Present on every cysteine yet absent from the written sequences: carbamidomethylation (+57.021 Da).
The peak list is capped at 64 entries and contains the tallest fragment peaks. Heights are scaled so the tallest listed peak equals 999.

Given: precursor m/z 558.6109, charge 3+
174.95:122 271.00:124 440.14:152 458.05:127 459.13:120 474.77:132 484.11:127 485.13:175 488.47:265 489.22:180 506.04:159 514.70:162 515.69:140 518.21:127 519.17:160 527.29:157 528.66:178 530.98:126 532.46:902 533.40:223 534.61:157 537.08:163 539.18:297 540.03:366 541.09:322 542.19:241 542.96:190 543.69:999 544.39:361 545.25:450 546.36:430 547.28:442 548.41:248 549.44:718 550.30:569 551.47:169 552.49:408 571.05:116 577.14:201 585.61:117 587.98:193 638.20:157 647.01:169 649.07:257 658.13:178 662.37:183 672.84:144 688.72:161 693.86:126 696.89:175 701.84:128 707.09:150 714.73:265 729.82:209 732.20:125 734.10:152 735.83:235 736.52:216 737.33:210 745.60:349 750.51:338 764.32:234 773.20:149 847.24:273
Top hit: NAGPEDLVATEAM[Oxidation]LAR
Assignment confidence: 0.90
Formula: C69H116N20O26S | Monoisotopic mass: 1672.8090 Da | Error: +1.1 ppm | Intensity explained: 10% | Backbone bonds with an ion: 2 of 15 | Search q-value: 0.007
Peaks accounted for:
174.95 122 y1
271.00 124 ?
440.14 152 ?
458.05 127 ?
459.13 120 ?
474.77 132 ?
484.11 127 ?
485.13 175 ?
488.47 265 ?
489.22 180 y9²⁺ or y4-NH3
506.04 159 ?
514.70 162 ?
515.69 140 ?
518.21 127 ?
519.17 160 ?
527.29 157 ?
528.66 178 ?
530.98 126 ?
532.46 902 ?
533.40 223 ?
534.61 157 ?
537.08 163 ?
539.18 297 ?
540.03 366 ?
541.09 322 ?
542.19 241 ?
542.96 190 ?
543.69 999 ?
544.39 361 ?
545.25 450 ?
546.36 430 ?
547.28 442 ?
548.41 248 ?
549.44 718 b11²⁺
550.30 569 ?
551.47 169 ?
552.49 408 ?
571.05 116 ?
577.14 201 y5
585.61 117 ?
587.98 193 ?
638.20 157 ?
647.01 169 ?
649.07 257 ?
658.13 178 ?
662.37 183 ?
672.84 144 ?
688.72 161 ?
693.86 126 ?
696.89 175 ?
701.84 128 ?
707.09 150 ?
714.73 265 ?
729.82 209 ?
732.20 125 ?
734.10 152 ?
735.83 235 ?
736.52 216 ?
737.33 210 ?
745.60 349 ?
750.51 338 b15²⁺
764.32 234 ?
773.20 149 ?
847.24 273 ?

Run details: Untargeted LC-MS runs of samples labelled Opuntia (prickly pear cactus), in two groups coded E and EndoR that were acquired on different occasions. The protease here was trypsin. Fragmentation was carried out by CID. Fragments were measured at unit resolution, so match them within 0.5 m/z.